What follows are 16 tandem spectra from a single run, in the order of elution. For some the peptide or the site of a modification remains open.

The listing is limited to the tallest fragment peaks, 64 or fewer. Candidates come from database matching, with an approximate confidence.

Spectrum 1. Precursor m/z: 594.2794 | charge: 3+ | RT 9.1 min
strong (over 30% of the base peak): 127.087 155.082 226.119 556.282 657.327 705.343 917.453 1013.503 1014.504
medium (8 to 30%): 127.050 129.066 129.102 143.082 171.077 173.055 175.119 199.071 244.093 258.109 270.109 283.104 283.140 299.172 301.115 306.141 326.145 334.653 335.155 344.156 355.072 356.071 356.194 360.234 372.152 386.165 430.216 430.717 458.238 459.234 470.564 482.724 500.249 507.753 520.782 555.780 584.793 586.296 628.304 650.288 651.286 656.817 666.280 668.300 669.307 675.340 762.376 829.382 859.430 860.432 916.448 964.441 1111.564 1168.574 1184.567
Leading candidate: GDAGAPGAP[Oxidation]GGKGDAGAPGER
P(correct): 45%
Runners-up: GDAGAP[Oxidation]GAPGGKGDAGAPGER, probability 10%
Neutral mass: 1779.816 Da
Explained peaks (top candidate):
705.343,y16^2
1014.504,y11
657.327,y7
226.119,internal GAP
829.382,y9
1184.567,y13
507.753,y11^2
175.119,y1
656.817,y15^2
628.304,y14^2
301.115,b4
372.152,b5
244.093,b3
458.238,y4
283.104,b4-18
283.140,internal GAPG
173.055,b2
356.194,internal P[Oxidation]GGK
344.156,y3-17
586.296,y6

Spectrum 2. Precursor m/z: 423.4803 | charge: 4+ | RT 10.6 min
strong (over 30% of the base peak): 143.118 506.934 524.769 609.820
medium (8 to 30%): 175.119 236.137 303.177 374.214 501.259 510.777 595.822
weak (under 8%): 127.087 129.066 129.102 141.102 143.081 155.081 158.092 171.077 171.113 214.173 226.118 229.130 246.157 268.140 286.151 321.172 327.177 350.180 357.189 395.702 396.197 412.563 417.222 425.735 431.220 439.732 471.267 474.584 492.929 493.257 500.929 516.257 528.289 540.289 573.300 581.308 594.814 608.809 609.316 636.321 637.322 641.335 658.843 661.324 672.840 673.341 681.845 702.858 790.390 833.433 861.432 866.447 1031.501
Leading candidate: GLPGERGRVGAP[Oxidation]GPAGAR
P(correct): 40%
Neutral mass: 1689.892 Da
Explained peaks:
143.118,a2
374.214,y4
303.177,y3
175.119,y1
236.137,y5^2
471.267,y5
171.113,b2
641.335,y7
528.289,y6
321.172,y7^2
158.092,y1-17
286.151,y3-17
229.130,y2-17
246.157,y2
226.118,internal GPA
357.189,y4-17

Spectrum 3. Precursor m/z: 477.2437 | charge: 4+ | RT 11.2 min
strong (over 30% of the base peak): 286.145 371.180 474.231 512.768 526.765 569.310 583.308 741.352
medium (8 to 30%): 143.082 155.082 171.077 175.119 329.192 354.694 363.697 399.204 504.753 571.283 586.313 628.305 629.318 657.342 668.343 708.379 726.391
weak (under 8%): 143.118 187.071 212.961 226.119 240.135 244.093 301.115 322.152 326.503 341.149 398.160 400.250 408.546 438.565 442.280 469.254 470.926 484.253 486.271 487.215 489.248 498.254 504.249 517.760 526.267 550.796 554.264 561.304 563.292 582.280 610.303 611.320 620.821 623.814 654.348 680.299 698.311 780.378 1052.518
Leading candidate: RGARGEP[Oxidation]GPTGLP[Oxidation]GPP[Oxidation]GER
P(correct): 35%
Neutral mass: 1904.946 Da
Explained peaks:
526.765,b11^2
741.352,y7
474.231,y4
583.308,b12^2
371.180,y7^2
286.145,y5^2
628.305,y6
571.283,y5
171.077,internal P[Oxidation]G
399.204,b8^2
668.343,b14^2
143.082,internal P[Oxidation]G-28
155.082,internal GP
175.119,y1
517.760,b11-18^2
498.254,b10^2
610.303,b6-17
489.248,b10-18^2
780.378,b8-17
1052.518,b11
187.071,internal GE

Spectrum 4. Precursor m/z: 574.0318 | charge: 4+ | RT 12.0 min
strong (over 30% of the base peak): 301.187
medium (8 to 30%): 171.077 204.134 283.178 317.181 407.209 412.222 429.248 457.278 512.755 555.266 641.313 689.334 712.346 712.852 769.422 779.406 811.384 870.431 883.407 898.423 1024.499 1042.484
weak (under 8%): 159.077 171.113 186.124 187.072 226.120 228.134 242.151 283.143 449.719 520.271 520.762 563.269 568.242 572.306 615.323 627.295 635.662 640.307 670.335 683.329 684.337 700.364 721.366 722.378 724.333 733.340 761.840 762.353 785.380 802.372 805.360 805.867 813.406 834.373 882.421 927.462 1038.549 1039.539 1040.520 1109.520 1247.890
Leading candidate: GGLGSP[Oxidation]GPKGDKGEP[Oxidation]GGP[Oxidation]GADGVPGK
P(correct): 25%
Runners-up: GGLGSP[Oxidation]GP[Oxidation]KGDKGEPGGP[Oxidation]GADGVPGK, probability 15%
Neutral mass: 2292.098 Da
Explained peaks (top candidate):
301.187,y3
641.313,y21^3
689.334,y23^3
204.134,y2
712.852,b16^2 13C
712.346,b16^2
1024.499,y23-18^2
407.209,y9^2
171.077,internal P[Oxidation]G
457.278,y5
283.178,y3-18
429.248,internal KGDK
870.431,y10
572.306,y6
700.364,y8
683.329,y8-17
813.406,y9
171.113,internal GL
187.072,internal GE
228.134,b3
520.762,y12^2
670.335,y22^3
927.462,y11
1040.520,y12
159.077,internal GE-28
186.124,y2-18

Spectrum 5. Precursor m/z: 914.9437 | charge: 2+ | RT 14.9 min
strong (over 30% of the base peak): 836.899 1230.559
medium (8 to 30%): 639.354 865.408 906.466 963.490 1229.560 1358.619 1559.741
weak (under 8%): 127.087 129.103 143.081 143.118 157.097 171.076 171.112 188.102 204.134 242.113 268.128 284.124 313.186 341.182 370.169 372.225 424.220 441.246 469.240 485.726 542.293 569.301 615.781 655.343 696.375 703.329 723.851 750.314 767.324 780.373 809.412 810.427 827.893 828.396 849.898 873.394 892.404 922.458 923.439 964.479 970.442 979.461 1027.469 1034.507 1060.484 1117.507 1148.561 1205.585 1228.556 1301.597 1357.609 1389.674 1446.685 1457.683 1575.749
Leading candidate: VGP[Oxidation]P[Oxidation]GPSGNAGPP[Oxidation]GPP[Oxidation]GPAGK
P(correct): 75%
Neutral mass: 1827.873 Da
Explained peaks:
836.899,y19^2
906.466,y10
865.408,y20^2
963.490,y11
1559.741,y18
242.113,internal GPS
542.293,y6
171.076,internal GP[Oxidation]
204.134,y2
809.412,y9
780.373,y18^2
828.396,y19-17^2
372.225,y4
696.375,y8
1446.685,y17
1389.674,y16
1205.585,y14
827.893,y19-18^2
723.851,y17^2
157.097,b2
284.124,internal GP[Oxidation]P[Oxidation]
268.128,internal P[Oxidation]GP
129.103,a2
1148.561,y13
143.081,internal GP[Oxidation]-28

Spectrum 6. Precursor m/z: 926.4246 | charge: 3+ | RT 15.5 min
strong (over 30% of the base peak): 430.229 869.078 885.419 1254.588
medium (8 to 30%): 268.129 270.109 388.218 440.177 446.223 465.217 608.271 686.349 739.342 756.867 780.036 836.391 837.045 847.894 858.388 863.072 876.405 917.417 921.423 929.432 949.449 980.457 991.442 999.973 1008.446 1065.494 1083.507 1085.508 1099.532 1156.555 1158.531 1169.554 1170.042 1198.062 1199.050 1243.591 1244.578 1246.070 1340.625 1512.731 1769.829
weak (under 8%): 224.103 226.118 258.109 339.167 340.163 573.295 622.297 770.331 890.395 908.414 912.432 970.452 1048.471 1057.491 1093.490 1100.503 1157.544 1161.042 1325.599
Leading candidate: DGPP[Oxidation]GPAGNTGAP[Oxidation]GSP[Oxidation]GVSGP[Oxidation]KGDAGQPGEK
P(correct): 40%
Neutral mass: 2776.252 Da
Explained peaks:
869.078,y29^3
885.419,y19^2
430.229,y4
1254.588,y28^2
756.867,y16^2
1512.731,y16
1243.591,y13
1769.829,y19
949.449,y21^2
858.388,y9
1169.554,y26^2
1085.508,y24^2
268.129,internal GPP[Oxidation]
999.973,y22^2
686.349,y7
270.109,b3
1198.062,y27^2
440.177,b5
1156.555,y12
876.405,y19-18^2
991.442,y22-17^2
1246.070,y28-17^2
608.271,b7
1099.532,y11
1008.446,b12
912.432,y20-17^2
258.109,internal P[Oxidation]GS
1048.471,y23-17^2
1161.042,y26-17^2
622.297,y13^2
339.167,internal P[Oxidation]GPA
226.118,internal QP
340.163,internal PAGN

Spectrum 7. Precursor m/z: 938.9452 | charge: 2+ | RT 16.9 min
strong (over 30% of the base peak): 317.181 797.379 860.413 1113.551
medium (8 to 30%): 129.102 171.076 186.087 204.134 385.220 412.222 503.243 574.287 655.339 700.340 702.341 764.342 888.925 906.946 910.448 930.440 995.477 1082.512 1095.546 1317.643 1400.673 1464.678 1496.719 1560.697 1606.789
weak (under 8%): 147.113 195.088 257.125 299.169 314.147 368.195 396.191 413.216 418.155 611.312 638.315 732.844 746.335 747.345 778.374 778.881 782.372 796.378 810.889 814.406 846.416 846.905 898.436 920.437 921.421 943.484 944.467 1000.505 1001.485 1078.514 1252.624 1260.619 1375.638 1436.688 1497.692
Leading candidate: GQAGVM[Oxidation]GFP[Oxidation]GP[Oxidation]KGAAGEP[Oxidation]GK
P(correct): 75%
Neutral mass: 1875.876 Da
Explained peaks:
1113.551,y12
317.181,y3
702.341,y8
906.946,precursor-64^2
1317.643,y14
1400.673,y15-64
910.448,y19^2
1496.719,b17-64
1560.697,b17
1464.678,y15
930.440,precursor-17^2
764.342,b8
574.287,y6
503.243,y5
186.087,b2
171.076,internal P[Oxidation]G
129.102,y1-18
204.134,y2
412.222,internal P[Oxidation]GP[Oxidation]K
700.340,b8-64
1095.546,y12-18
385.220,a5
846.416,y18^2
413.216,b5
299.169,y3-18
943.484,y10
1260.619,y13
810.889,y17^2
732.844,y15^2
396.191,b5-17
147.113,y1
1000.505,y11
782.372,y16^2
814.406,y18-64^2
746.335,b8-18
314.147,b4
257.125,b3

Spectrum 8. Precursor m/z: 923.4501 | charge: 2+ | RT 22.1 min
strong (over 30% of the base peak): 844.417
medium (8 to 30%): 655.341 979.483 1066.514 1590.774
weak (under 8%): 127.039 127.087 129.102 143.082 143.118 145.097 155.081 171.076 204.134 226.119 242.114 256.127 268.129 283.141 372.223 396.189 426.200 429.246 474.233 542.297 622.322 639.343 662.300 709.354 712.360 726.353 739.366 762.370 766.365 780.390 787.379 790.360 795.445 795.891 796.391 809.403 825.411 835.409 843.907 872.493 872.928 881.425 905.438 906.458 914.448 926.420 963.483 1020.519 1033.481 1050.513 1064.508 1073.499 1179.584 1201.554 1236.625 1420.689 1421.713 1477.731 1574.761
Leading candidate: TGPP[Oxidation]GPSGISGPP[Oxidation]GP[Oxidation]P[Oxidation]GPAGK
P(correct): 75%
Neutral mass: 1844.886 Da
Explained peaks:
844.417,y19^2
1066.514,y12
1590.774,y18
655.341,y7
979.483,y11
796.391,y18^2 13C
171.076,internal P[Oxidation]G
872.928,y20^2
155.081,internal GP
825.411,y9
795.891,y18^2
1477.731,y17
226.119,internal GPA
268.129,internal GPP[Oxidation]
780.390,b9
835.409,y19-18^2
712.360,y8
372.223,y4
127.087,internal GP-28
256.127,b3
914.448,precursor-18^2
1236.625,y14
542.297,y6
204.134,y2
762.370,b9-18
429.246,y5
129.102,y1-18
426.200,b5
143.082,internal P[Oxidation]G-28
739.366,y17^2
787.379,y18-17^2
396.189,internal P[Oxidation]GPAG
905.438,y10-17
242.114,internal GPS
283.141,internal GPAG

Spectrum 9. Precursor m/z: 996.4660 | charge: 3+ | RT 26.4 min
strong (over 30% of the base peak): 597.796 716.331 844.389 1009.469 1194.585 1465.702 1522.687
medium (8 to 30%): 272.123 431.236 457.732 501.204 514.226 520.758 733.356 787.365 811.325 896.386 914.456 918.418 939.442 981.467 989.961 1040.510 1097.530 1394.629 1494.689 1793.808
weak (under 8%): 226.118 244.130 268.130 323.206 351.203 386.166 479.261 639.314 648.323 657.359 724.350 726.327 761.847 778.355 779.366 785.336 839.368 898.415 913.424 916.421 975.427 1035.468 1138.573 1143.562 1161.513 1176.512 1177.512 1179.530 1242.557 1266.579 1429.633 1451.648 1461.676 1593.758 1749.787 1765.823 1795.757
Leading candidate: GDRGDP[Oxidation]GPAGLP[Oxidation]GSQGAP[Oxidation]GTPGPVGAP[Oxidation]GDAGQR
P(correct): 65%
Neutral mass: 2986.376 Da
Explained peaks:
1194.585,y13
1009.469,b11
597.796,y13^2
1465.702,y16
1522.687,b17
716.331,y7
844.389,y9
981.467,a11
1793.808,b20
501.204,b5
733.356,y16^2
431.236,y4
1040.510,y11
1494.689,a17
1097.530,y12
520.758,y11^2
896.386,b10
989.961,y22^2
514.226,internal P[Oxidation]GSQGA
787.365,y8
272.123,internal P[Oxidation]GT
1394.629,b15
724.350,y16-18^2
386.166,internal P[Oxidation]GSQ
839.368,b9
351.203,internal PGPV
761.847,b17^2
1451.648,b16
1266.579,b14
1593.758,y18
648.323,y14^2
226.118,internal GPA
726.327,b16^2
479.261,internal PGPVGA
1179.530,b13
268.130,internal P[Oxidation]GP
639.314,y14-18^2

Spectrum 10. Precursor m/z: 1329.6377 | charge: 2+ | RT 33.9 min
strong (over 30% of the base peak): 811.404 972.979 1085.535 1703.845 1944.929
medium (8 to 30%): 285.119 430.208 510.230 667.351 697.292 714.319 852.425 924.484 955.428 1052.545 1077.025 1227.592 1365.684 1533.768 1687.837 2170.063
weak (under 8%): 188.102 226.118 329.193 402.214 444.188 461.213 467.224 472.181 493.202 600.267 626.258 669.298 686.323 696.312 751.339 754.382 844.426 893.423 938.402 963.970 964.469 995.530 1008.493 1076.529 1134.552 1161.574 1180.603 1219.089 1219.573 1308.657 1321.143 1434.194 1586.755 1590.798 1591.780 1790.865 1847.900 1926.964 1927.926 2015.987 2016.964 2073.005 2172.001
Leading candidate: GFP[Oxidation]GNPGAPGSP[Oxidation]GPAGQQGAIGSP[Oxidation]GPAGPR
P(correct): 65%
Neutral mass: 2657.261 Da
Explained peaks:
1085.535,y25^2
1703.845,y19
972.979,y22^2
811.404,y9
667.351,y7
714.319,b8
697.292,b8-17
1227.592,y28^2
285.119,internal P[Oxidation]GN
852.425,y19^2
1365.684,y15
1052.545,y12
510.230,internal P[Oxidation]GNPGA
2170.063,y25
1533.768,y17
924.484,y10
955.428,b11
1077.025,y25-17^2
1180.603,y13
1008.493,y23^2
1790.865,y20
754.382,y8
1590.798,y18
329.193,y3
686.323,a8
964.469,y22-17^2
1927.926,y22-17
1076.529,y25-18^2
2073.005,y24
467.224,internal PGAPGS
696.312,b8-18
472.181,b5-17
995.530,y11
2015.987,y23
938.402,b11-17
963.970,y22-18^2
1308.657,y14
226.118,internal PGA
626.258,b7-17

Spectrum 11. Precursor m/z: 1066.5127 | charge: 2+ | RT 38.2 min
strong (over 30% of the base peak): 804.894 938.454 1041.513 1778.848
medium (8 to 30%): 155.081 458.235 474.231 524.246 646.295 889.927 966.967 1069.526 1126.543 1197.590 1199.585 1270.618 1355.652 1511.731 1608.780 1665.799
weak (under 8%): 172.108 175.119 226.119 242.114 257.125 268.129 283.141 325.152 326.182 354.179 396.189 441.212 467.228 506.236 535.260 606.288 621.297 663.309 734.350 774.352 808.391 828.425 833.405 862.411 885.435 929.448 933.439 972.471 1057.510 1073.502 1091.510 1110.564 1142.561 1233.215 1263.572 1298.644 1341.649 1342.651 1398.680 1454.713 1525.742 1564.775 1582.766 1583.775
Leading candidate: GAAGPP[Oxidation]GPP[Oxidation]GAAGTPGLQGMPGER
P(correct): 90%
Modifications: oxidation on P6 and oxidation on P9 | Elemental formula: C89H142N28O31S | Bond coverage: 16 of 23 | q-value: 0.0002 | Neutral mass: 2131.011 Da
Explained peaks:
938.454,y20^2
1778.848,y19
1041.513,y10
804.894,y17^2
458.235,y4
1608.780,y17
1511.731,y16
966.967,y21^2
1199.585,y12
1665.799,y18
1270.618,y13
646.295,y6
524.246,b7
889.927,y19^2
155.081,internal GP
175.119,y1
774.352,y7
929.448,y20-18^2
326.182,a5
268.129,internal GPP[Oxidation]
1091.510,b14
257.125,b4
1142.561,y11
354.179,b5
862.411,b11
1342.651,y14 13C
833.405,y18^2
1073.502,b14-18
1341.649,y14
1398.680,y15
1057.510,precursor-18^2
506.236,b7-18
467.228,b6
172.108,a3
933.439,b12
621.297,b8
325.152,internal GPP[Oxidation]G
441.212,y4-17
226.119,internal AGP
734.350,b9
242.114,internal P[Oxidation]GA
1525.742,b19-18

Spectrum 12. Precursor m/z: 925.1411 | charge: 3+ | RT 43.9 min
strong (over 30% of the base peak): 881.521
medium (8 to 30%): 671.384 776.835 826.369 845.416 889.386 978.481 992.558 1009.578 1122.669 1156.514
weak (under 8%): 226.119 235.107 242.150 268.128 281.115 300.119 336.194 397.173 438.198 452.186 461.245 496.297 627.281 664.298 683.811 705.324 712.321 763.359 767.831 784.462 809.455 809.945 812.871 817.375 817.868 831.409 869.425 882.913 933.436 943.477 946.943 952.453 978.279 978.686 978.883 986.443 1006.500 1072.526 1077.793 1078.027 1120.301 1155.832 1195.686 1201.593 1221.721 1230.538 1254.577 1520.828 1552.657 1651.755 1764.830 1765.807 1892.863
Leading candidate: GEAGHP[Oxidation]GPP[Oxidation]GPP[Oxidation]GPP[Oxidation]GEVIQPLPIQASR
P(correct): 35%
Neutral mass: 2772.401 Da
Explained peaks:
881.521,y8
671.384,y6
1009.578,y9
1122.669,y10
826.369,b18^2
776.835,b17^2
1156.514,b13
992.558,y9-17
889.386,b10
1651.755,b18
809.455,y15^2
268.128,internal P[Oxidation]GP
336.194,y6^2
452.186,b5
1552.657,b17
1764.830,b19
946.943,b20^2
397.173,internal PP[Oxidation]GE
882.913,b19^2
1520.828,y14
1892.863,b20
226.119,internal QP
242.150,internal IQ
627.281,b14^2
986.443,b11
461.245,y4
784.462,y7
817.375,b18-18^2
712.321,b16^2
767.831,b17-18^2
496.297,y9-18^2
1221.721,y11
300.119,internal P[Oxidation]GE
683.811,b15^2
438.198,internal P[Oxidation]GPP[Oxidation]G

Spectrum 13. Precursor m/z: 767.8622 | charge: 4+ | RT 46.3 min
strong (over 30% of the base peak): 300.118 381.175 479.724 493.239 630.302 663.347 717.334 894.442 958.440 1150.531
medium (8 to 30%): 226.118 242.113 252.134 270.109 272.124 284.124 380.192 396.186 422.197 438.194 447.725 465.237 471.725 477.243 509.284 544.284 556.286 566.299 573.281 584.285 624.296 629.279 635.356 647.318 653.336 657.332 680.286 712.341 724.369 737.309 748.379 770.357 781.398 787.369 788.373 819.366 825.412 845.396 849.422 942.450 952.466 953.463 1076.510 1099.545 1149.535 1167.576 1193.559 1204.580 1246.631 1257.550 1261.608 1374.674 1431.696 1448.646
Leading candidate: GLP[Oxidation]GPPGAPGPQGFQGPPGEP[Oxidation]GEP[Oxidation]GASGP[Oxidation]MGPR
P(correct): 10%
Runners-up: GLP[Oxidation]GPPGAPGPQGFQGPPGEP[Oxidation]GEP[Oxidation]GASGPMGP[Oxidation]R, probability 10%; GLP[Oxidation]GPPGAPGPQGFQGPPGEP[Oxidation]GEP[Oxidation]GASGPM[Oxidation]GPR, probability 10%; GLPGPP[Oxidation]GAPGPQGFQGPPGEP[Oxidation]GEP[Oxidation]GASGPM[Oxidation]GPR, probability 10%
Neutral mass: 3067.420 Da
Explained peaks (top candidate):
479.724,y10^2
958.440,y10
493.239,internal P[Oxidation]GPPGA
300.118,internal GEP[Oxidation]
717.334,y7
663.347,b8
630.302,y6
381.175,internal PPGE
845.396,y9
573.281,y5
788.373,y8
242.113,internal P[Oxidation]GA
819.366,y17^2
1257.550,y13
1431.696,b16
284.124,internal PGE
629.279,y13^2
380.192,internal PGPQ
1374.674,b15
584.285,internal PGPQGF
252.134,internal GPP
226.118,internal PGA
770.357,y8-18
477.243,internal PPGAPG
1246.631,b14
1099.545,b13

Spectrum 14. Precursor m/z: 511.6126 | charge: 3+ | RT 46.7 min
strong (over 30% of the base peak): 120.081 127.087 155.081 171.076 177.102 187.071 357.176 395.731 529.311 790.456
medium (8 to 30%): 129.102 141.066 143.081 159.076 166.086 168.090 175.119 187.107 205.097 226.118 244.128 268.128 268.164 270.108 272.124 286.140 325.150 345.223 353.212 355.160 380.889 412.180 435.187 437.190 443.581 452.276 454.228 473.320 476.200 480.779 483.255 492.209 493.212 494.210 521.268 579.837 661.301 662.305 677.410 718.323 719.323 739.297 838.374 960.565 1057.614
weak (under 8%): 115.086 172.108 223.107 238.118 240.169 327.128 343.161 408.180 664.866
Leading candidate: GFP[Oxidation]GTPGLP[Oxidation]GFKGIR
P(correct): 75%
Neutral mass: 1531.816 Da
Explained peaks:
120.081,imm F
790.456,y7
177.102,a2
529.311,y10^2
395.731,y7^2
272.124,internal P[Oxidation]GT
443.581,y13^3
1057.614,y10
268.164,internal PGL
960.565,y9
205.097,b2
345.223,y3
677.410,y6
579.837,y11^2
452.276,y8^2
175.119,y1
480.779,y9^2
473.320,y4
664.866,y13^2

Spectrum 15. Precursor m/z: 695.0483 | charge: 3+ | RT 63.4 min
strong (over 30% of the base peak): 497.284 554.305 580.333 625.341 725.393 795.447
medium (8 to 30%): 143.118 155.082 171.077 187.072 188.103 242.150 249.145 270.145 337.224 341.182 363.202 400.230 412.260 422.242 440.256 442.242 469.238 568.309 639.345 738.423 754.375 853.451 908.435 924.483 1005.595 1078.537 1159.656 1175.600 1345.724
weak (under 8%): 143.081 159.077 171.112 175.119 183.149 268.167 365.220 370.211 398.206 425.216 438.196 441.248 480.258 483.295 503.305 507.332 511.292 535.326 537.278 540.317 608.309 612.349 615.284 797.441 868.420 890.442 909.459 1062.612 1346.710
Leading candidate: GLP[Oxidation]GVAGAVGEPGPLGIAGPPGAR
P(correct): 70%
Neutral mass: 2082.123 Da
Explained peaks:
625.341,y7
554.305,y6
795.447,b10
497.284,y5
580.333,y13^2
171.077,internal P[Oxidation]G
738.423,b9
1159.656,y13
924.483,b11
568.309,b7
270.145,internal P[Oxidation]GV
242.150,internal GIA
341.182,b4
155.082,internal PG
469.238,internal P[Oxidation]GVAGA
422.242,b5-18
1345.724,b16
143.118,a2
1175.600,b14
400.230,y4
639.345,b8
440.256,b5
1005.595,y11
249.145,y5^2
1078.537,b13
187.072,internal GE
1062.612,y12
503.305,y11^2
143.081,internal P[Oxidation]G-28
608.309,y7-17
175.119,y1
483.295,a6
365.220,internal PGPL
537.278,y6-17
535.326,internal PGPLGI
511.292,b6
171.112,b2
540.317,a7
268.167,internal GPL
159.077,internal GE-28
480.258,y5-17
398.206,internal P[Oxidation]GVAG

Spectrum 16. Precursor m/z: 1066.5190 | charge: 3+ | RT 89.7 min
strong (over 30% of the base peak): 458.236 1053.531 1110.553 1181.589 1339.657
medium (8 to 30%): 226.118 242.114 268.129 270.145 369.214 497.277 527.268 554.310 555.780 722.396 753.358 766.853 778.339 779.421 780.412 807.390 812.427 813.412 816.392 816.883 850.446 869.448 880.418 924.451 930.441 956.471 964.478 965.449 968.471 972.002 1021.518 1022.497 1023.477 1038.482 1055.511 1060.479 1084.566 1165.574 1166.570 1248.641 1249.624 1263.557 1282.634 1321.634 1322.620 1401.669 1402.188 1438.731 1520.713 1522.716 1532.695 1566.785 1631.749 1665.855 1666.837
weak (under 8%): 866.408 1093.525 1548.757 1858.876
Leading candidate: GPSGPP[Oxidation]GPDGNKGEP[Oxidation]GVVGAVGTAGPSGPSGLPGER
P(correct): 35%
Neutral mass: 3196.535 Da
Explained peaks:
1110.553,y12
1339.657,y15
1053.531,y11
458.236,y4
1181.589,y13
1263.557,b14
1566.785,y18
869.448,y9
812.427,y8
1438.731,y16
1282.634,y14
1321.634,y15-18
880.418,b20^2
1665.855,y19
778.339,b9
1532.695,b17
766.853,b17^2
527.268,y11^2
270.145,internal P[Oxidation]GV
226.118,internal AGP
816.392,b18^2
1401.669,y31^2
555.780,y12^2
242.114,b3
956.471,y10
268.129,internal GPP[Oxidation]
1631.749,b18
1322.620,y15-17
807.390,b18-18^2
1060.479,b12-17
369.214,internal P[Oxidation]GVV
1858.876,b21
1093.525,y12-17
1548.757,y18-18

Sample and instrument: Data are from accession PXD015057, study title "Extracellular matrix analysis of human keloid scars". Sampled organism(s): Homo sapiens. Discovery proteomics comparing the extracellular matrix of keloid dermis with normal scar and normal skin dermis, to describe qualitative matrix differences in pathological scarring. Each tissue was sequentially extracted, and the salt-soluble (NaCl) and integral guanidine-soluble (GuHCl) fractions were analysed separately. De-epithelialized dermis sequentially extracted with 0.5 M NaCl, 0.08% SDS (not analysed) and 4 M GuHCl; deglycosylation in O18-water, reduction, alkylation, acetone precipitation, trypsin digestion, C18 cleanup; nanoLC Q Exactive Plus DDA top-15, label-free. The sample: material: dermis (de-epithelialized skin); extract: 4 M guanidine hydrochloride (integral ECM fraction). Cleaved with trypsin.